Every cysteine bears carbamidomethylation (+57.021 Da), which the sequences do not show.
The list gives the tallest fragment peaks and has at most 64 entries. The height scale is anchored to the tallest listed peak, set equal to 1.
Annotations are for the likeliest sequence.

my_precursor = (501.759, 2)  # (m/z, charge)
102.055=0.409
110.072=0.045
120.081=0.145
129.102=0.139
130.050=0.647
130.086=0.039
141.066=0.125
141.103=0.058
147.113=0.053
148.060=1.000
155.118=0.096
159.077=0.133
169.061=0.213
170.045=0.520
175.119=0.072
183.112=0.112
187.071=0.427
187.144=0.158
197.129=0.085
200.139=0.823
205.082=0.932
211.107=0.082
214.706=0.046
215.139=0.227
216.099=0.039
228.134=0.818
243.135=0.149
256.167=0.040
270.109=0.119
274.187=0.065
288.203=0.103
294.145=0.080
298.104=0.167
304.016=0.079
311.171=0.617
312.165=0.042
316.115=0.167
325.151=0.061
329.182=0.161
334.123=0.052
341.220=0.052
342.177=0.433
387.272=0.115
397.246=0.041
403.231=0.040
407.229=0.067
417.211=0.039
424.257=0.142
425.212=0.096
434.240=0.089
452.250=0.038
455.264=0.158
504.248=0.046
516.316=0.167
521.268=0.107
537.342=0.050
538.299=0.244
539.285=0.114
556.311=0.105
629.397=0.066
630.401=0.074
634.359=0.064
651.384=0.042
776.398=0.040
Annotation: y1 +E = 148.06, y2 +G = 205.08, y3 +E = 334.12, b2 +NI = 228.13, b3 +N = 342.18, b4 +L = 455.26, b5 +T = 556.31, y1-H2O = 130.05, y2-H2O = 187.07, y3-H2O = 316.12, b2-NH3 = 211.11, b3-NH3 = 325.15, b5-H2O = 538.30, b5-NH3 = 539.29, b6-H2O = 651.38, a2 = 200.14, internal-LT-CO = 187.14, internal-LT-H2O = 197.13, internal-LT = 215.14, internal-IE = 243.14, internal-NLT-H2O = 311.17, internal-NLT = 329.18, internal-INL = 341.22, E immonium = 102.06
Call: NINLTIEGE
Certainty: secure
Next best: n/a
Formula: C42H71N11O17
Calculated monoisotopic mass: 1001.5029 Da
Matched intensity: 68%
Bonds covered: 7 of 8
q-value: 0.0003
Protein match: histidine kinase (cheA, A0AAI8QHY6)
Location: 782-790
Organism: Helicobacter cinaedi
Precursor neutral mass: 1001.503 Da
Stretches of unproven order: N1-I2

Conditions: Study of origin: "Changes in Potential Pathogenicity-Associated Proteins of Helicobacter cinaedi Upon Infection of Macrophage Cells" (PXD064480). The specimen is from Helicobacter cinaedi CCUG 18818 = ATCC BAA-847. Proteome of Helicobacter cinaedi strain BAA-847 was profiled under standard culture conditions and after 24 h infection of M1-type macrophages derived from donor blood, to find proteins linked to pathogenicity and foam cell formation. Recorded for this sample: strain: ATCC BAA-847. Peptides were produced with trypsin as the protease. What were the spectra measured on? Q Exactive HF.